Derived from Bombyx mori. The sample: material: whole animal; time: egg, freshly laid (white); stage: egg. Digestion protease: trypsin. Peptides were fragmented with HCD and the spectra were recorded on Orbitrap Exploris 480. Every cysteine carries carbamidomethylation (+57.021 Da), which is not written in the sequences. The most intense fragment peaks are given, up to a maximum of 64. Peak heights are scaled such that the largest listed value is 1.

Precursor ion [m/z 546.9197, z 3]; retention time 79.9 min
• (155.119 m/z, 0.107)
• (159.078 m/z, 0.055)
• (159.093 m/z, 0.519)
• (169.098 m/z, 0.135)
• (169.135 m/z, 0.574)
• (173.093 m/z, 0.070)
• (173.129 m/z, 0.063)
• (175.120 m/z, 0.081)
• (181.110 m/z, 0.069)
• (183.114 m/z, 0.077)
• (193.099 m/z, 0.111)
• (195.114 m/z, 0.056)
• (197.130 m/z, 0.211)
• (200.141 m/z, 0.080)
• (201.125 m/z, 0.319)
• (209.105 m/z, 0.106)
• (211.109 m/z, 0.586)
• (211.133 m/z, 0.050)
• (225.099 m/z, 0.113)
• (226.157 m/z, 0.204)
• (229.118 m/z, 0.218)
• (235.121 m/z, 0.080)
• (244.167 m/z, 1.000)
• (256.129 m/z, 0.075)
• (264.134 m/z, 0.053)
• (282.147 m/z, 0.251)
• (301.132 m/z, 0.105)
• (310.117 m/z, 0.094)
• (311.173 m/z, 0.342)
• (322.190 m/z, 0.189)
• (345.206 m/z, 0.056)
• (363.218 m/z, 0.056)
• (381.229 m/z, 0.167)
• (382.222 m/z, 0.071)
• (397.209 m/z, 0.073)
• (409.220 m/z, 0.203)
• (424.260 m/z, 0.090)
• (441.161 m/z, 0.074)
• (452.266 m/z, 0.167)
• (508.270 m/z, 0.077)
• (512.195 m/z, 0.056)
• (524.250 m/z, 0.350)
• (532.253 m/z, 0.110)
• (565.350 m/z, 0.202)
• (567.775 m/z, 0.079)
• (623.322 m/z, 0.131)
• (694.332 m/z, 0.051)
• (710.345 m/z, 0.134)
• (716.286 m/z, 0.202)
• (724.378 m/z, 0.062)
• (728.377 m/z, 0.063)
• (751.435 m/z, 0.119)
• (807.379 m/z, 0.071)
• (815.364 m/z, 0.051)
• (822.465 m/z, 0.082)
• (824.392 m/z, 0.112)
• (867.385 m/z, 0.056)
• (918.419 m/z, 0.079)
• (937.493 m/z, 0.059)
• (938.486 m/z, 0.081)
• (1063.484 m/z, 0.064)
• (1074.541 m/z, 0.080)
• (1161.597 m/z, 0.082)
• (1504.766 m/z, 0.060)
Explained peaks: 175.120: y1 | 322.190: y2 | 409.220: y3 | 524.250: y4 | 623.322: y5 | 710.345: y6 | 824.392: y7 | 310.117: b3 | 441.161: b4 | 512.195: b5 | 716.286: b7 | 815.364: b8 | 807.379: y7-NH3
Possible sequences:
- GDHMAFGVNSVDSFR - 0.99
PTMs: none | Elemental formula: C70H103N21O23S | Theoretical neutral mass: 1637.7256 Da | Bonds covered: 11 of 14 | Measured neutral mass: 1637.737 Da | Peptide ends: one end was not made by the enzyme | Order not fixed by the main ion series: G1-H3, F6-G7